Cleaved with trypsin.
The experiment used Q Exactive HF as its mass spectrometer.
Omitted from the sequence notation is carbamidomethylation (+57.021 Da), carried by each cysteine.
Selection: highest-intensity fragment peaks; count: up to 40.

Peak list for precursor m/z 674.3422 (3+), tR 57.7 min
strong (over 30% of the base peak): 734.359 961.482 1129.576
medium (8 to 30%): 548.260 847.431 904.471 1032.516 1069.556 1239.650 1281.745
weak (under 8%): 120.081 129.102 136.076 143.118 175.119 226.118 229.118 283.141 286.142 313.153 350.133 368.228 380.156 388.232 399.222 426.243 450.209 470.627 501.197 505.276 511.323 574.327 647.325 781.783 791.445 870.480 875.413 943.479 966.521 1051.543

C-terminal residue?
Arginine (R)

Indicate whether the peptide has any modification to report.
Modifications to report: none.

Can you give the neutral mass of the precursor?
It comes to 2020.005 Da, via (m/z − 1.00728) × 3.

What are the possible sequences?
GLDYSAATLPAGGLSVCVNR, 99%

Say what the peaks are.
Y immonium 136.076
a(2) 143.118
y(1) 175.119
int. PAG 226.118
int. LD 229.118
int. PAGG 283.141
b(3) 286.142
y(3) 388.232
y(4) 548.260
y(5) 647.325
y(6) 734.359
y(7) 847.431
y(8) 904.471
y(9)-H2O 943.479
y(9) 961.482
y(10) 1032.516
y(11) 1129.576

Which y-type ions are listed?
y1, y3, y4, y5, y6, y7, y8, y9, y10 and y11.

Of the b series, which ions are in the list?
b3.